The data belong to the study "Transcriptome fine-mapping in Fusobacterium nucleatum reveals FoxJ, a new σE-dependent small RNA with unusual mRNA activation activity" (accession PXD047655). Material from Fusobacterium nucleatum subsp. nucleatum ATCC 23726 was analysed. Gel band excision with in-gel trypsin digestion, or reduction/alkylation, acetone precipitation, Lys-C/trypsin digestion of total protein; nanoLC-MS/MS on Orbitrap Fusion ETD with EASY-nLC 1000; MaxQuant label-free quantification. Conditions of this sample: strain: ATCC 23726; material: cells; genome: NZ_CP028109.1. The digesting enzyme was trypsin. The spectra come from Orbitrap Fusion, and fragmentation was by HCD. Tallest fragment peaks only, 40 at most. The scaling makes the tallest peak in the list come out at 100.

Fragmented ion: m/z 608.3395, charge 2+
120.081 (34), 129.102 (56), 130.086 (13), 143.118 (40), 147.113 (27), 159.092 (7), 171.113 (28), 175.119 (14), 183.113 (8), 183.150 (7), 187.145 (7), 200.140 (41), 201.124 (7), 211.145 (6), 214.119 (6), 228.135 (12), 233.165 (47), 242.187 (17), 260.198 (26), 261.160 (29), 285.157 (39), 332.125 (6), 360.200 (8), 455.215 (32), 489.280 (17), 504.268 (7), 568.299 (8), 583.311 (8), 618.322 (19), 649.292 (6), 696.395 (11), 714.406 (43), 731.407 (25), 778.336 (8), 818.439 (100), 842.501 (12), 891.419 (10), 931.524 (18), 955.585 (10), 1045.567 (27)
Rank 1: AVNISLENLSR (0.99)
Modified residues: none
Formula: C51H90N16O18
Calculated monoisotopic mass: 1214.6619 Da
Precursor mass error: +2.1 ppm
Precursor neutral mass: 1214.664 Da
Residues the ladder does not order: A1-V2, N8-S10
Annotation: 175.119 y1+, 489.280 y4+, 618.322 y5+, 731.407 y6+, 818.439 y7+, 931.524 y8+, 1045.567 y9+, 171.113 b2+, 285.157 b3+, 143.118 a2+
Apparently also in the isolation window: FIIKPIEDIK [z=2] - 147.113 y1+, 260.198 y2+, 261.160 b2+, 504.268 y4+, 714.406 y6+, 842.501 y7+, 955.585 y8+